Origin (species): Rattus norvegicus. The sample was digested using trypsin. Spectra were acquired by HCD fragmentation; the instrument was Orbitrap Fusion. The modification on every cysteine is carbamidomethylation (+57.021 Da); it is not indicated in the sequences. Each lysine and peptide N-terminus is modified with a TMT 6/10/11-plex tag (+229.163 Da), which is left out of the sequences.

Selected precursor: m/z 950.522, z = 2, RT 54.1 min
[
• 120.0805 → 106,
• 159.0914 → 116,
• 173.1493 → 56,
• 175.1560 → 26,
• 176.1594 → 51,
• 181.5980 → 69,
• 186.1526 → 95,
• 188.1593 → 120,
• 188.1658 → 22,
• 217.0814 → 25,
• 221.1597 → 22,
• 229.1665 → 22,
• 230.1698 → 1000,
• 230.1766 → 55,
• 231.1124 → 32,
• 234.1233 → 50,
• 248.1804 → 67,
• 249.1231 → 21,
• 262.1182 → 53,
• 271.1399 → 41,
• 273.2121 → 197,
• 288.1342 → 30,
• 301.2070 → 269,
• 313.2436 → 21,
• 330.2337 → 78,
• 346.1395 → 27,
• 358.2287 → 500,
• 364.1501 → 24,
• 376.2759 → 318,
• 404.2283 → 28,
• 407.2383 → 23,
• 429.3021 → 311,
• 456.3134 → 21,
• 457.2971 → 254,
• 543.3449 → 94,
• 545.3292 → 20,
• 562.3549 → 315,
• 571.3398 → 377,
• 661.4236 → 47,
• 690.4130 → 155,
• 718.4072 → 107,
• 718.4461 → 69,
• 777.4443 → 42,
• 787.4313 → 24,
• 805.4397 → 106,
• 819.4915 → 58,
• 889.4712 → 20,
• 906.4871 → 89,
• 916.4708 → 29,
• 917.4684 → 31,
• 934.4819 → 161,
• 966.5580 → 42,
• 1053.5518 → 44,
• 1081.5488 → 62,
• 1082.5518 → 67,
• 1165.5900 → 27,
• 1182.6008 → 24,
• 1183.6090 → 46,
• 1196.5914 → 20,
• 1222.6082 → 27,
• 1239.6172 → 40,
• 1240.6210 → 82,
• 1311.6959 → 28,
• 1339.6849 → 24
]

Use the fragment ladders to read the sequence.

With m/z 950.522 and charge 2+, the precursor has a neutral mass of 1899.029 Da.

y series read C-terminus first; origin at water plus a proton (19.018):
y1 376.2759: +357.2581 = K(+229.16)
y2 562.3549: +186.0790 = W
y3 661.4236: +99.0687 = V
y4 718.4461: +57.0225 = G
y5 819.4915: +101.0454 = T
y6 966.5580: +147.0665 = F
The whole peptide (MH+) lies 933.48 above the last y ion, matching a gap that this step does not resolve

The b series goes from the N-terminus, and its starting value is a proton (1.007):
b1 301.2070: +300.1997 = A with the terminal +229.16
b2 358.2287: +57.0217 = G
b3 457.2971: +99.0684 = V
b4 571.3398: +114.0427 = N
b5 718.4072: +147.0674 = F
b6 805.4397: +87.0325 = S
b7 934.4819: +129.0422 = E
b8 1081.5488: +147.0669 = F
b9 1182.6008: +101.0520 = T
b10 1239.6172: +57.0164 = G
Mass difference, last b ion to MH+ minus H2O: 642.41 = a gap that this step does not resolve

The spectrum matches AGVNFSEFTGVWK, whose calculated mass is 1899.030 Da.

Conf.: 99%
Labelled peaks: 120.0805 = immonium F; 159.0914 = immonium W; 217.0814 = internal SE; 230.1698 = intact tag; 231.1124 = internal FT-H2O; 234.1233 = internal NF-CO; 249.1231 = internal FT; 262.1182 = internal NF; 271.1399 = internal GVN; 273.2121 = a1; 301.2070 = b1; 330.2337 = a2; 346.1395 = internal FSE-H2O; 358.2287 = b2; 364.1501 = internal FSE; 376.2759 = y1; 429.3021 = a3; 457.2971 = b3; 543.3449 = a4; 545.3292 = y2-NH3; 562.3549 = y2; 571.3398 = b4; 661.4236 = y3; 690.4130 = a5; 718.4072 = b5; 718.4461 = y4; 777.4443 = a6; 787.4313 = b6-H2O; 805.4397 = b6; 819.4915 = y5; 906.4871 = a7; 916.4708 = b7-H2O; 917.4684 = b7-H2O M+1; 934.4819 = b7; 966.5580 = y6; 1053.5518 = a8; 1081.5488 = b8; 1082.5518 = b8 M+1; 1182.6008 = b9; 1239.6172 = b10; 1311.6959 = y9-H2O